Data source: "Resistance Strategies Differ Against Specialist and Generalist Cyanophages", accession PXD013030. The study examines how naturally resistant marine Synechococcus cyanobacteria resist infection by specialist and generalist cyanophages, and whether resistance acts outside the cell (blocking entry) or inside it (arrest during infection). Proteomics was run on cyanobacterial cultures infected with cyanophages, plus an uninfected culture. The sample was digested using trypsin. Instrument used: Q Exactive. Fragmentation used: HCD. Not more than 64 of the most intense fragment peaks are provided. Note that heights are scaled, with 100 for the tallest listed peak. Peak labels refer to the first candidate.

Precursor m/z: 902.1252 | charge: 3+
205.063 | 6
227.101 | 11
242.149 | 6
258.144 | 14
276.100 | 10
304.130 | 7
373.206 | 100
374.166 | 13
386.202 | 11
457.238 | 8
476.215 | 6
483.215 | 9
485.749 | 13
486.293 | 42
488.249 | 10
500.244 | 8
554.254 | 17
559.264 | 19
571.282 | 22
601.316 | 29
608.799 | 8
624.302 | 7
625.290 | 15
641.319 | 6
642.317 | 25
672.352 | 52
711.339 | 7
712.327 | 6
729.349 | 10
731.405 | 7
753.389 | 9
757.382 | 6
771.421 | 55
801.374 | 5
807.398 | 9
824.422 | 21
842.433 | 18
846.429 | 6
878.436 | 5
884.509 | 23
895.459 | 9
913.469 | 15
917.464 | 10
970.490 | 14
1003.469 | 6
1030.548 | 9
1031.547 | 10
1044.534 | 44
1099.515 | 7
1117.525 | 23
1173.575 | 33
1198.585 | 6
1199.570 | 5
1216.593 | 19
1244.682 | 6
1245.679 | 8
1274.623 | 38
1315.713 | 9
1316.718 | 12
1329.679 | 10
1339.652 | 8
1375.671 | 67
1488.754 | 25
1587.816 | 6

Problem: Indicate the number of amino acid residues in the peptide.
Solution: 26 residues in total.

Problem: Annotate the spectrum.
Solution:
y3+ +PEK	373.206
y4+ +L	486.293
y5+ +D	601.316
y6+ +A	672.352
y7+ +V	771.421
y8+ +I	884.509
y9+ +C[Carbamidomethyl]	1044.534
y10+ +E	1173.575
y11+ +T	1274.623
y12+ +T	1375.671
y13+ +L	1488.754
y14+ +V	1587.816
b3+ +SGL	258.144
b4+ +Q	386.202
b5+ +N	500.244
b6+ +A	571.282
b7+ +A	642.317
b8+ +S	729.349
b9+ +I	842.433
b10+ +A	913.469
b11+ +G	970.490
b12+ +M[Oxidation]	1117.525
b13+ +V	1216.593
b14+ +L	1329.679
b5-NH3+	483.215
b6-NH3+	554.254
b7-H2O+	624.302
b7-NH3+	625.290
b8-H2O+	711.339
b8-NH3+	712.327
b9-H2O+	824.422
b10-H2O+	895.459
b12-H2O+	1099.515
b13-H2O+	1198.585
b13-NH3+	1199.570
GM[Oxidation] internal	205.063
PE internal	227.101
LQ internal	242.149
AGM[Oxidation] internal	276.100
GM[Oxidation]V internal	304.130

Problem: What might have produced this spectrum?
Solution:
* SGLQNAASIAGM[Oxidation]VLTTEC[Carbamidomethyl]IVADLPEK, probability 99%

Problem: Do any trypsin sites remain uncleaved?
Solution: No.